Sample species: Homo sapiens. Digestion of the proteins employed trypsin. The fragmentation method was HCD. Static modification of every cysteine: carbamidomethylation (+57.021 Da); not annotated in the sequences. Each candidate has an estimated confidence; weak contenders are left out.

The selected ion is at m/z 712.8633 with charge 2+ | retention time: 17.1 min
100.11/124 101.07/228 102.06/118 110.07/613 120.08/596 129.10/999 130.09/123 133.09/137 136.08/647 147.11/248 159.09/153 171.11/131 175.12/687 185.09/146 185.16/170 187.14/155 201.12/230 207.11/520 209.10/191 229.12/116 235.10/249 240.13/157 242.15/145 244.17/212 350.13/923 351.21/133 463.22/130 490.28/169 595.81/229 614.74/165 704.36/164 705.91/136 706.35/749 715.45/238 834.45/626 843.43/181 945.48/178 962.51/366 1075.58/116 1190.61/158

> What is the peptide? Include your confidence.
SFDLQKSEAMLR
Assignment confidence: almost certain, 99%

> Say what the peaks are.
imm(Q) at 101.07 | imm(E) at 102.06 | imm(F) at 120.08 | y1 at 175.12 | internal DL-28 at 201.12 | a2 at 207.11 | internal DL at 229.12 | b2 at 235.10 | internal LQ at 242.15 | b3 at 350.13 | b4 at 463.22 | y4 at 490.28 | y10^2 at 595.81 | y6 at 706.35 | y7 at 834.45 | y8-17 at 945.48 | y8 at 962.51 | y9 at 1075.58 | y10 at 1190.61

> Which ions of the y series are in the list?
y1, y4, y6, y7, y8, y9 and y10.

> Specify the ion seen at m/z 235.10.
m/z 235.10 is assigned as b2, that is, the first 2 residues (SF), charge 1+.